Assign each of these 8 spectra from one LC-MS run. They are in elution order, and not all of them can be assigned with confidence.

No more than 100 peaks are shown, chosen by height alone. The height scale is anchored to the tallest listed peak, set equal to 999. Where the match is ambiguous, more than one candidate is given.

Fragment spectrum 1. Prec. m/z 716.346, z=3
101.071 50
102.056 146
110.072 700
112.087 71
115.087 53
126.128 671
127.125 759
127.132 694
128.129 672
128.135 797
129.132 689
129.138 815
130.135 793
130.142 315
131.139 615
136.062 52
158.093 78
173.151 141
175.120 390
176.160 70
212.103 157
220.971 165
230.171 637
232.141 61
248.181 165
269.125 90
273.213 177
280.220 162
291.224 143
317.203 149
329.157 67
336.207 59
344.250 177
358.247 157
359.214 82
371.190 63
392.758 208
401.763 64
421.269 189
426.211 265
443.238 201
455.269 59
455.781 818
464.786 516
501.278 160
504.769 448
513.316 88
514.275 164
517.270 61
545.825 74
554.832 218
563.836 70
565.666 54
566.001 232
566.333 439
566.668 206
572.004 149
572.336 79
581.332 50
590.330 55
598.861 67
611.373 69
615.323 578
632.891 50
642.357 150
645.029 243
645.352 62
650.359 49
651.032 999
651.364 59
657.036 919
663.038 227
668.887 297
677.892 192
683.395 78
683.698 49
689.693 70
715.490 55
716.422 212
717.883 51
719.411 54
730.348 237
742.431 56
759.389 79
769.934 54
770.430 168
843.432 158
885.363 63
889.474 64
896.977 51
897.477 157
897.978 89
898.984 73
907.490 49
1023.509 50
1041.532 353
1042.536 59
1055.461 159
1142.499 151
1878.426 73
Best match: (tmt)-K(tmt)QS(ph)GS(ph)PTLDTAPNGR - high
Source protein: Sodium-dependent neutral amino acid transporter B(0)AT2 (Slc6a15, Q8BG16) | Protein's organism: Mus musculus
Fragment assignments:
129.138: reporter
128.135: reporter
130.135: reporter
127.125: reporter
127.132: reporter
129.132: reporter
128.129: reporter
126.128: reporter
230.171: cleaved tag
131.139: reporter
615.323: y6
504.769: b5-H3PO4++
175.120: y1
1041.532: y10
130.142: reporter
426.211: y4-NH3
730.348: y7
392.758: b3-H3PO4++
443.238: y4
421.269: b4-H3PO4++
514.275: y5
843.432: y8
358.247: b2++
269.125: internal PNG
158.093: y1-NH3
112.087: imm(R-NH3)
329.157: y3-NH3
232.141: y2
1042.536: y10 iso1
101.071: imm(Q)

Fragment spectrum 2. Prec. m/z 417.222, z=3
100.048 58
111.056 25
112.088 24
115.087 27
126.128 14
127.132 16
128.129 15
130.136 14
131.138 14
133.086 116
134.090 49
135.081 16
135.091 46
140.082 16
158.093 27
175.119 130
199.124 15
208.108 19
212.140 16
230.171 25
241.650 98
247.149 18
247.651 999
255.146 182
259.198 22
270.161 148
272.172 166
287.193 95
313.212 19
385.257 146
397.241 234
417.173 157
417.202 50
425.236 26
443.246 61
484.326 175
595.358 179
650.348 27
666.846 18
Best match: (tmt)-GSS(ph)PQVLPR - moderate; alternatively (tmt)-GS(ph)SPQVLPR - very low
The doubt is over which residue is modified.
Source protein: Immunoglobulin superfamily member 11 (Igsf11, P0C673) | Protein's organism: Mus musculus
Fragment assignments for the first candidate:
255.146: y2-NH3
595.358: y5-NH3
484.326: y4
272.172: y2
385.257: y3
175.119: y1
287.193: b1
443.246: b3-H3PO4
158.093: y1-NH3
230.171: cleaved tag
112.088: imm(R-NH3)
259.198: a1
127.132: reporter
128.129: reporter
126.128: reporter
130.136: reporter
131.138: reporter

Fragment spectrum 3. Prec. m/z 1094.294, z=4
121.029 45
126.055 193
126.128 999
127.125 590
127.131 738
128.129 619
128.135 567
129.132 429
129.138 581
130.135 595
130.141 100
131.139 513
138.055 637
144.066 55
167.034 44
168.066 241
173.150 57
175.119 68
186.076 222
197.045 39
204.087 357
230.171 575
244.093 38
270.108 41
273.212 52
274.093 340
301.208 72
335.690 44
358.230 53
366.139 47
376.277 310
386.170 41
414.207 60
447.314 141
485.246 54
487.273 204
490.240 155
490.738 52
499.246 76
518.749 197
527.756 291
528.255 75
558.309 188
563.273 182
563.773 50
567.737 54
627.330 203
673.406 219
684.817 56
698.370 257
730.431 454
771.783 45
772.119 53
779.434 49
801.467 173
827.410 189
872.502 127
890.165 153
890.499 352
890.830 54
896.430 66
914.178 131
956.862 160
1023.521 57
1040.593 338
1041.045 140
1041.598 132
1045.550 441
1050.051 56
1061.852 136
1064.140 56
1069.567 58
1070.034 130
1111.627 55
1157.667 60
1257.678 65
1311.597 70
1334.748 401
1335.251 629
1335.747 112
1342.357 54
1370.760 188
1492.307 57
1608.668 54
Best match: (tmt)-AGEAS(ph)AES(ph)TGAADGAAPEEGEAK(tmt)K(tmt)TEAPAAAGPEAK(tmt) - low; alternatively (tmt)-AGEAS(ph)AEST(ph)GAADGAAPEEGEAK(tmt)K(tmt)TEAPAAAGPEAK(tmt) - low
The doubt is over which residue is modified.
Source protein: Brain acid soluble protein 1 (Basp1, Q91XV3) | Protein's organism: Mus musculus
Fragment assignments for the first candidate:
126.128: reporter
127.131: reporter
1335.251: y20++ iso1
128.129: reporter
130.135: reporter
127.125: reporter
129.138: reporter
230.171: cleaved tag
128.135: reporter
131.139: reporter
730.431: y5
129.132: reporter
1334.748: y20++
890.499: y20+++ iso1
1040.593: y9
376.277: y1
698.370: b6-H3PO4
673.406: y4
487.273: b3
627.330: b5-H3PO4
827.410: b7-H3PO4
558.309: b4
801.467: y6
890.165: y20+++
447.314: y2
1041.598: y9 iso1
872.502: y7
1335.747: y20++ iso2
130.141: reporter
301.208: b1
1064.140: y15++
1111.627: y10
890.830: y20+++ iso2
1608.668: b16-H3PO4
358.230: b2
772.119: y17+++ iso1
273.212: a1
771.783: y17+++
244.093: internal ADG

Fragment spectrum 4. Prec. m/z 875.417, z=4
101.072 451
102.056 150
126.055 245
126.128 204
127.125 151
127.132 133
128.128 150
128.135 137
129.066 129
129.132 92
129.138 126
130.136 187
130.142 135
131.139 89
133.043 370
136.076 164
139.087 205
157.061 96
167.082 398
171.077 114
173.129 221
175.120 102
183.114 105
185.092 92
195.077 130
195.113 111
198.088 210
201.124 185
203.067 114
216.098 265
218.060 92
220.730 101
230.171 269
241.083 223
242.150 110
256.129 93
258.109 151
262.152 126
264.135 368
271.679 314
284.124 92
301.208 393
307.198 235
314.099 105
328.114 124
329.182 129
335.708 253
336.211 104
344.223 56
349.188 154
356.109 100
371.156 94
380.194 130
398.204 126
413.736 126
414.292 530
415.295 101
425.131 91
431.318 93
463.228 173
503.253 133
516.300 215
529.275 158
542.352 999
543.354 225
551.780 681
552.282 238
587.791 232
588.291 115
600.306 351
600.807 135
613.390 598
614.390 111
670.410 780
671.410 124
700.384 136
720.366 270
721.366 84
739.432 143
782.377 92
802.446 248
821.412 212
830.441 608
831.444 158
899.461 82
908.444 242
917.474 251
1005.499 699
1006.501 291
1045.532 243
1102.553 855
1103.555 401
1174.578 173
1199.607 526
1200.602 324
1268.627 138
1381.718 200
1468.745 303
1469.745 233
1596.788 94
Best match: (tmt)-AIQAGC(cam)SQEEDSVSLQSLS(ph)PPPSTGSLSNSR - high
Source protein: Disks large-associated protein 4 (Dlgap4, B1AZP2) | Protein's organism: Mus musculus
Fragment assignments:
542.352: b3
1102.553: y11
670.410: b5
1005.499: y10
551.780: y11++
830.441: b6
613.390: b4
414.292: b2
1199.607: y12
101.072: imm(Q)
1103.555: y11 iso1
167.082: internal PS-H2O
301.208: b1
133.043: imm(C(cam))
600.306: y12++
1200.602: y12 iso1
1468.745: y15-H3PO4
1006.501: y10 iso1
720.366: y7
230.171: cleaved tag
216.098: internal SQ
917.474: b7
802.446: a6
1045.532: b8
908.444: y9
552.282: y11++ iso1
1469.745: y15-H3PO4 iso1
543.354: b3 iso1
173.129: internal SL-CO
821.412: y8
198.088: internal SQ-H2O
126.128: reporter
1381.718: y14-H3PO4
130.136: reporter
201.124: internal SL
463.228: y4
1174.578: b9
831.444: b6 iso1
258.109: internal QE
127.125: reporter
128.128: reporter
102.056: imm(E)
1268.627: y13-H3PO4
128.135: reporter
130.142: reporter
600.807: y12++ iso1
503.253: y10++
127.132: reporter
129.066: internal AG
329.182: internal SLQ
129.138: reporter
262.152: y2
671.410: b5 iso1
203.067: internal DS
614.390: b4 iso1
195.113: internal PP
242.150: internal IQ
183.114: internal SL-H2O
175.120: y1
415.295: b2 iso1
129.132: reporter
185.092: internal PS
218.060: internal GC(cam)
131.139: reporter
721.366: y7 iso1
899.461: b7-H2O

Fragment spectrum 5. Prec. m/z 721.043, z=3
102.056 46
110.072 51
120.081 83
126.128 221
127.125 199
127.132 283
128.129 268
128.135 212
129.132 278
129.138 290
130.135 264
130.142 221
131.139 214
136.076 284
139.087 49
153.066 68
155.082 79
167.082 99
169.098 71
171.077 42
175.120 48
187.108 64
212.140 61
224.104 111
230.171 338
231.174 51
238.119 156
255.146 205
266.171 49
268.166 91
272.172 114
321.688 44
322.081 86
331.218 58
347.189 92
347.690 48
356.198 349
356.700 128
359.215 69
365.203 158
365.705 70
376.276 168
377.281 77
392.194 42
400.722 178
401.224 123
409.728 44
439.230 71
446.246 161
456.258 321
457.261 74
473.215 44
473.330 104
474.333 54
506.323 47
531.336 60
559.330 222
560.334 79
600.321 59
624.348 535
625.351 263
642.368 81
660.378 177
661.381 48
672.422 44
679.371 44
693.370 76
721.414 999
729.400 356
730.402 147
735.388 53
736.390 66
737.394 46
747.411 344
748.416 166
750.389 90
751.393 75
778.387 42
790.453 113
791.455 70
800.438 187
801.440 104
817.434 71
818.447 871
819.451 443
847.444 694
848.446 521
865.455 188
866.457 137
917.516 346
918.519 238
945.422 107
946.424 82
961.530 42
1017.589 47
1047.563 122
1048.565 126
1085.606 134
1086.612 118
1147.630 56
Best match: (tmt)-ESITSAVVSLPGS(ph)PAPSPR - very high
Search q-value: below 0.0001 | Source protein: Formin-2 (Fmn2, Q9JL04) | Protein's organism: Mus musculus
Fragment assignments:
818.447: b6
847.444: y9-H3PO4
624.348: y6
848.446: y9-H3PO4 iso1
819.451: b6 iso1
729.400: b5-H2O
917.516: b7
747.411: b5
230.171: cleaved tag
456.258: y4
129.138: reporter
127.132: reporter
129.132: reporter
128.129: reporter
130.135: reporter
625.351: y6 iso1
918.519: b7 iso1
559.330: b3
126.128: reporter
130.142: reporter
131.139: reporter
128.135: reporter
255.146: y2-NH3
127.125: reporter
800.438: b6-H2O
660.378: b4
748.416: b5 iso1
446.246: b2
730.402: b5-H2O iso1
1085.606: b9-H2O
1048.565: y11-H3PO4 iso1
1047.563: y11-H3PO4
1086.612: b9-H2O iso1
272.172: y2
790.453: a6
945.422: y9
801.440: b6-H2O iso1
347.189: y7-H3PO4++
268.166: internal LPG
750.389: y8-H3PO4
322.081: internal PGS(ph)
946.424: y9 iso1
642.368: b4-H2O
560.334: b3 iso1
155.082: internal PG
693.370: y7-H3PO4
751.393: y8-H3PO4 iso1
457.261: y4 iso1
439.230: y4-NH3
169.098: internal PA
791.455: a6 iso1
359.215: b1
187.108: internal VS
531.336: a3
331.218: a1
231.174: cleaved tag iso1
347.690: y7-H3PO4++ iso1
175.120: y1
661.381: b4 iso1
102.056: imm(E)
473.215: y9++

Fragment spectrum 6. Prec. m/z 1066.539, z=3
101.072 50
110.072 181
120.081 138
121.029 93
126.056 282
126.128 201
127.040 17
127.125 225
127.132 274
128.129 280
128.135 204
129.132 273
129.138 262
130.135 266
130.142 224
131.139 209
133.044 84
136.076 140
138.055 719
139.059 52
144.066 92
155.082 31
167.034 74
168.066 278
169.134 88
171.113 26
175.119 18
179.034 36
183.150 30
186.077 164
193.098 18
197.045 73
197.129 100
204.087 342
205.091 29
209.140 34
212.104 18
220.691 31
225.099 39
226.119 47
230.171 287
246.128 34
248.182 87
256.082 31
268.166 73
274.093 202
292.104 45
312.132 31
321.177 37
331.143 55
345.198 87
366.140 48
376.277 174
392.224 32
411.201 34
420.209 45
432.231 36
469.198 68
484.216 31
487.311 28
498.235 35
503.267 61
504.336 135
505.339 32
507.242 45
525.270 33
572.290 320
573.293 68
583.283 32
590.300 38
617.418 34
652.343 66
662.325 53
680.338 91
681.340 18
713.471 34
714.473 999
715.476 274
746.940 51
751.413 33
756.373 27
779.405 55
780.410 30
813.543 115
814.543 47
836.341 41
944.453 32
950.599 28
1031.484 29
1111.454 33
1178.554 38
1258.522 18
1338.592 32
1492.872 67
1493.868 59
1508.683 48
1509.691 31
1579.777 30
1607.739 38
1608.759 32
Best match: (tmt)-DSAS(ph)PSTSSFC(cam)LGVPVATSSHVPIQK(tmt) - moderate; alternatively (tmt)-DSASPS(ph)TSSFC(cam)LGVPVATSSHVPIQK(tmt) - very low
The doubt is over which residue is modified.
Source protein: Cullin-4B (Cul4b, A2A432) | Protein's organism: Mus musculus
Fragment assignments for the first candidate:
714.473: y4
572.290: b4-H3PO4
230.171: cleaved tag
128.129: reporter
127.132: reporter
715.476: y4 iso1
129.132: reporter
130.135: reporter
129.138: reporter
127.125: reporter
130.142: reporter
131.139: reporter
128.135: reporter
126.128: reporter
110.072: imm(H)
376.277: y1
120.081: imm(F)
504.336: y2
813.543: y5
345.198: b1
133.044: imm(C(cam))
268.166: internal PVA
573.293: b4-H3PO4 iso1
1492.872: y12
503.267: b3
1493.868: y12 iso1
331.143: internal C(cam)LG
746.940: y12++
101.072: imm(Q)
1508.683: b13-H3PO4
814.543: y5 iso1
836.341: b6-H2O
1178.554: b10-H3PO4
432.231: b2
617.418: y3
411.201: internal SSHV
1111.454: b9-H2O
505.339: y2 iso1
1338.592: b11-H3PO4
944.453: b8-H3PO4
1509.691: b13-H3PO4 iso1
312.132: internal SSH
1031.484: b9-H3PO4
487.311: y2-NH3
950.599: y6
756.373: b6-H3PO4
1258.522: b10-H2O

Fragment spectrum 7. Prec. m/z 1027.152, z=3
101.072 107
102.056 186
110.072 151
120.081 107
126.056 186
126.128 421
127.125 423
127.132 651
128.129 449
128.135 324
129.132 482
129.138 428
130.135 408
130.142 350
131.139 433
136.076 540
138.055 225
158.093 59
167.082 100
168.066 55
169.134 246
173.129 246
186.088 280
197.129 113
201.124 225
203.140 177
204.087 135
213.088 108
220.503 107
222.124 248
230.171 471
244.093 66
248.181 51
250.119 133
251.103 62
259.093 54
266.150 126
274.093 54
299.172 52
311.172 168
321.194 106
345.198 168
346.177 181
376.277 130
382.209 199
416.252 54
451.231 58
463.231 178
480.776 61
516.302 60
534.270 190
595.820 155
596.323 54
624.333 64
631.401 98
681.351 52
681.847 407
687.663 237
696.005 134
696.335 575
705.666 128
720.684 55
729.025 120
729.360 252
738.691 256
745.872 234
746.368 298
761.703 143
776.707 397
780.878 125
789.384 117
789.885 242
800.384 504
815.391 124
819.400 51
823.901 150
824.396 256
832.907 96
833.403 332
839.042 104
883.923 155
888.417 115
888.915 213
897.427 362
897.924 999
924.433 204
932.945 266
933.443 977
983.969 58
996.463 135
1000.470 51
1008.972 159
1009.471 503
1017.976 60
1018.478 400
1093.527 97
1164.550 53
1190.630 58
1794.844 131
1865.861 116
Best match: (tmt)-DK(tmt)EETEGNESSEATS(ph)PVNAIYSLA - low; alternatively (tmt)-DK(tmt)EETEGNESSEAT(ph)SPVNAIYSLA - very low; alternatively (tmt)-DK(tmt)EETEGNESSEATSPVNAIY(ph)SLA - very low
The doubt is over which residue is modified.
Source protein: Neurofascin (Nfasc, Q810U3) | Protein's organism: Mus musculus
Fragment assignments for the first candidate:
127.132: reporter
136.076: imm(Y)
129.132: reporter
230.171: cleaved tag
128.129: reporter
131.139: reporter
129.138: reporter
127.125: reporter
126.128: reporter
130.135: reporter
897.427: b12++
130.142: reporter
128.135: reporter
746.368: b9++ iso1
932.945: b13++
824.396: b11-NH3++
745.872: b9++
888.915: b12-NH3++
924.433: b13-NH3++
382.209: internal PVNA
102.056: imm(E)
203.140: y2
311.172: internal PVN
345.198: b1
595.820: b6++
823.901: b11-H2O++
780.878: b10-NH3++
789.384: b10++
888.417: b12-H2O++
832.907: b11++
624.333: b7++
480.776: b4++
1017.976: b15-H3PO4++
1190.630: b6
416.252: b3++
596.323: b6++ iso1
681.351: b8++
299.172: internal NAI

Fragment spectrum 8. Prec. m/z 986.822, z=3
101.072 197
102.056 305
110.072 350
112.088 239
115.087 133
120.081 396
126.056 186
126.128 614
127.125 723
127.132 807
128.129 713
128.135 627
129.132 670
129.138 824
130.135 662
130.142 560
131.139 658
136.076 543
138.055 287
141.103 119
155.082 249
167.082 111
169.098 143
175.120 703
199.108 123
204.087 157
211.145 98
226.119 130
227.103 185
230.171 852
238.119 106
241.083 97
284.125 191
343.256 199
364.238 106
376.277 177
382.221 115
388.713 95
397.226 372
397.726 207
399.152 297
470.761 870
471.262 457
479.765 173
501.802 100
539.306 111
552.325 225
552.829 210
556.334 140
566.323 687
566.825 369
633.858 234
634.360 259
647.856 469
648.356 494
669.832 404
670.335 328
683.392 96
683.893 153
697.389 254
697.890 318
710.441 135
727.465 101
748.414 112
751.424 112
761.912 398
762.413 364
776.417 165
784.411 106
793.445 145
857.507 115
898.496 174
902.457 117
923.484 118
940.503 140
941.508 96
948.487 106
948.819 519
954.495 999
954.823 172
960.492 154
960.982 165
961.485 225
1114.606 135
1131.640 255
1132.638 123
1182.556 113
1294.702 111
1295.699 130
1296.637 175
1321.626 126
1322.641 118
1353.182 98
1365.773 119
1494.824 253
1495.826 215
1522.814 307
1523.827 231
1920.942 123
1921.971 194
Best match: (tmt)-LIRDFQEYVEPGEDFPAS(ph)PQRR - very high
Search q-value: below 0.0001 | Source protein: Cytoplasmic dynein 1 light intermediate chain 1 (Dync1li1, Q8R1Q8) | Protein's organism: Mus musculus
Fragment assignments:
470.761: y8-H3PO4++
230.171: cleaved tag
129.138: reporter
127.132: reporter
127.125: reporter
128.129: reporter
175.120: y1
566.323: b7++
129.132: reporter
130.135: reporter
131.139: reporter
128.135: reporter
126.128: reporter
130.142: reporter
136.076: imm(Y)
648.356: b8++ iso1
647.856: b8++
471.262: y8-H3PO4++ iso1
669.832: y12-H3PO4++
761.912: b10++
120.081: imm(F)
397.226: y7-H3PO4++
566.825: b7++ iso1
762.413: b10++ iso1
670.335: y12-H3PO4++ iso1
697.890: b9++ iso1
1522.814: b10
102.056: imm(E)
399.152: internal PGED
1131.640: b7
697.389: b9++
1494.824: a10
112.088: imm(R-NH3)
1523.827: b10 iso1
961.485: b14++ iso1
1495.826: a10 iso1
397.726: y7-H3PO4++ iso1
343.256: b1
101.072: imm(Q)
284.125: internal EPG
960.982: b14++
793.445: y7-H3PO4
556.334: y4
1114.606: b7-NH3
710.441: b4-NH3
1295.699: b8 iso1
1132.638: b7 iso1
382.221: internal PQR
857.507: b5-NH3
539.306: y4-NH3
1294.702: b8
364.238: b4++
727.465: b4
501.802: b6++

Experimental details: The origin of the sample is Mus musculus. Recorded for this sample: method: TMT labelled, phosphopeptide enrichment, LC-MS/MS. The protease here was trypsin. Fragmentation was done with HCD.